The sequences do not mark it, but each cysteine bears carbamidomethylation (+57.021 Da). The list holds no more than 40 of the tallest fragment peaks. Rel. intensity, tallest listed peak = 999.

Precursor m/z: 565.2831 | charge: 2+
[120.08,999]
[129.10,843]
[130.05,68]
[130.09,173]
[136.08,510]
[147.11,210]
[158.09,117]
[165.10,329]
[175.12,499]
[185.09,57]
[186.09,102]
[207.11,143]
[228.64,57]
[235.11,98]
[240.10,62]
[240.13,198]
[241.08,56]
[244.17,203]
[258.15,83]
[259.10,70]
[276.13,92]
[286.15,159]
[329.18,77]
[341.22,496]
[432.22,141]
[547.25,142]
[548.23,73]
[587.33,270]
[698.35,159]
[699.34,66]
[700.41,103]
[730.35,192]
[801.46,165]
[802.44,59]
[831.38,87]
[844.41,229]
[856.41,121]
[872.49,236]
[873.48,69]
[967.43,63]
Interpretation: (+42.01)-SRPLSDQER
Match confidence: 0.99
Modifications: acetylation on the N-terminus; Monoisotopic mass: 1128.5523 Da; Matched intensity: 24%; Cleavages seen: 5 of 8; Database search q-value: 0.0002; Order not shown by the fragments: P3-S5, Q7-E8
Peak annotations: y1 = 175.12, y3 = 432.22, y4 = 547.25, y7 = 844.41, b1 = 130.05, b2 = 286.15, b6 = 698.35, y1-NH3 = 158.09, y6-NH3 = 730.35, b4-NH3(2+) = 240.13

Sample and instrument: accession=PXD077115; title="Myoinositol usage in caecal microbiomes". Origin (species): Gallus gallus. Experimental condition: material: enrichment culture cell pellet from caecal digesta; treatment: 13C-labelled myo-inositol, 1 mM; dose: 1 mM; time: 8 hour incubation; medium: anaerobic minimal medium, 39 °C. Proteins were proteolysed with trypsin. Fragmentation was carried out by HCD, with Q Exactive HF as the instrument.